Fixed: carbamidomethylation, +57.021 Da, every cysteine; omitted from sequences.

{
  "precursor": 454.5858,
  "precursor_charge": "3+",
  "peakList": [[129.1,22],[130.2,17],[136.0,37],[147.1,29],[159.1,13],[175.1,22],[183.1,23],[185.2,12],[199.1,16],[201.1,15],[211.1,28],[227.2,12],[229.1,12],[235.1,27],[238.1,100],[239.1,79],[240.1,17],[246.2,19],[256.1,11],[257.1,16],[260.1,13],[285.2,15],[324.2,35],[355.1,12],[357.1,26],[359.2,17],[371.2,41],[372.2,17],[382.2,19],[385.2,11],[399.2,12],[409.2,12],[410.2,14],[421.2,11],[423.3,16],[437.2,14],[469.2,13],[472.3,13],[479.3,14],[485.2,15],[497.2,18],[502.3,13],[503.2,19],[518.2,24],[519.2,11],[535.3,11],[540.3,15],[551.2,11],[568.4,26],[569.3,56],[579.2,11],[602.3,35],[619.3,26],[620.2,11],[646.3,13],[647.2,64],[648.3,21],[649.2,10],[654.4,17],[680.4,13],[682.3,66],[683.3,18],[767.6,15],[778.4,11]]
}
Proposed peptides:
1) RVDFEIVEQVK 99%
Mods: none | Molecular formula: C61H100N16O19 | Calculated mass: 1360.7351 Da | Matched intensity: 33% | Cleavages seen: 8 of 10 | Protein match: DUF1156 domain-containing protein (Tery_4275, Q10WV2) | Residues: 302-312 | Protein's organism: Trichodesmium erythraeum | Neutral mass: 1360.736 Da | Residues whose order the peaks leave open: R1-V2, E8-Q9
Fragment annotation: y1 = 147.1; y2-NH3 = 229.1; b2-H2O = 238.1; y2 = 246.2; b2 = 256.1; b5(2+) = 324.2; y3-NH3 = 357.1; b3 = 371.2; y4-H2O = 485.2; y4 = 503.2; b4 = 518.2; b4 isotope = 519.2; y5 = 602.3; b5 = 647.2; b5 isotope = 648.3

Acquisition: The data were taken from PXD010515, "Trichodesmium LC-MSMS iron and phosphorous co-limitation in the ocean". The sample was taken from Trichodesmium erythraeum IMS101. Experimental condition: strain: IMS101. Protease for the digest: trypsin. Which instrument? Orbitrap Fusion. The fragment scans are low resolution (about ±0.5 m/z).